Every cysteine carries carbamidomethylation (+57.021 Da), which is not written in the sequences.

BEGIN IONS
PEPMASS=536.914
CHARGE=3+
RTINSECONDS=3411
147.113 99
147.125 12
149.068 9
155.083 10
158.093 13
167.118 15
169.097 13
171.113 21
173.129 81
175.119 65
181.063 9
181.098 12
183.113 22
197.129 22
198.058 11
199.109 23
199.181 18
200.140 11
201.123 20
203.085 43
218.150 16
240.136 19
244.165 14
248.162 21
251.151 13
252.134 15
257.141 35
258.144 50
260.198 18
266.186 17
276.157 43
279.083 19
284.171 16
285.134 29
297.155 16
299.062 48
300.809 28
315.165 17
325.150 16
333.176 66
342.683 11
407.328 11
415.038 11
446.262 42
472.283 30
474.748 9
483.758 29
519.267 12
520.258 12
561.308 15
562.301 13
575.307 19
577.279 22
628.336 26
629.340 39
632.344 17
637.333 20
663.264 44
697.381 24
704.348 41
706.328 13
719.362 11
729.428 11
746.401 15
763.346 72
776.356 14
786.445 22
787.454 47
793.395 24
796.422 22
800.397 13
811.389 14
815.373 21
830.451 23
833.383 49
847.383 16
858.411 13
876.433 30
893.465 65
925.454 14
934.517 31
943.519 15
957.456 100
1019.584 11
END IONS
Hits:
- M(+15.99)EKEEIEEELGEK [0.99]
Modifications: oxidation on M1
Matched intensity: 23%
Bonds covered: 8 of 12
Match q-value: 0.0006
Measured neutral mass: 1607.720 Da
Order taken from the database: M1-E5
Peak assignments: 147.113 -> y1, 276.157 -> y2, 333.176 -> y3, 446.262 -> y4, 575.307 -> y5, 704.348 -> y6, 833.383 -> y7, 663.264 -> b5, 776.356 -> b6, 258.144 -> y2-H2O, 315.165 -> y3-H2O, 815.373 -> y7-H2O

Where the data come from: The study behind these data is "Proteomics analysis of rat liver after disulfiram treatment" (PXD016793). Sample from Rattus norvegicus. Experimental condition: strain: Sprague-Dawley; material: liver; treatment: none (standard diet alone); dose: 0 mg/kg body weight; medium: standard diet; time: 12 weeks. The digest was prepared with trypsin. MS2 spectra: HCD, acquired on Q Exactive.